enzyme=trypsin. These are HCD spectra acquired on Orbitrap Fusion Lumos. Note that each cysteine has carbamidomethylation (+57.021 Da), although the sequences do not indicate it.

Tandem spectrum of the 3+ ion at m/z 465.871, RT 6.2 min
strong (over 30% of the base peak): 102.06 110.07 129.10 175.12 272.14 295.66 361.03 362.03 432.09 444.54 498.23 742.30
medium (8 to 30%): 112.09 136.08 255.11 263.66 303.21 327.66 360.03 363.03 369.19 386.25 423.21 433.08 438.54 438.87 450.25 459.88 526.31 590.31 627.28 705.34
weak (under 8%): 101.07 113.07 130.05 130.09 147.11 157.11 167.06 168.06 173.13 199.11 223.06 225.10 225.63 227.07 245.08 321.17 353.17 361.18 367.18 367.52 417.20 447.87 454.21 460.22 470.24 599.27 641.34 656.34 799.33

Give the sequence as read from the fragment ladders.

Precursor neutral mass is 1394.591 Da (m/z 465.871, charge state 3+).

We read the y series from the C-terminus, starting from water plus a proton (19.018):
y1 175.12: +156.10 = R
y2 303.21: +128.09 = K
y3 450.25: +147.04 = M(+15.99)
What remains between the final y ion and the whole peptide (MH+)? 945.35 = a stretch that the mass alone does not identify

Take a proton (1.007) as the start and read the b series from the N-terminus:
b2 272.14: +271.13 = a gap, perhaps D + R
b3 369.19: +97.05 = P
b4 498.23: +129.04 = E
b5 627.28: +129.05 = E
b6 742.30: +115.02 = D
b7 799.33: +57.03 = G

The complement of y 450.25 lies 147.03 from b 799.33: M(+15.99)

Putting the steps together: <271.13>PEEDGM[+15.9949]M[+15.9949]KR. This is not a full sequence.

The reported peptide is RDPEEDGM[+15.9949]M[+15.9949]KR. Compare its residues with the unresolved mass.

- RD: calculated 271.128, observed 271.13
Whole peptide: calculated 1394.592 Da, measured 1394.591.

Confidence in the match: 99%
Assigned peaks: y1 (175.12); y2 (303.21); y3 (450.25); y3++ (225.63); y5++ (327.66); b2 (272.14); b3 (369.19); b4 (498.23); b5 (627.28); b6 (742.30); b7 (799.33); y1-H2O (157.11); y3-CH4SO (386.25); y5-CH4SO (590.31); y5-CH4SO++ (295.66); y6-CH4SO (705.34); b2-NH3 (255.11); a4 (470.24); p-CH4SO+++ (444.54); immonium E (102.06); immonium R-NH3 (112.09)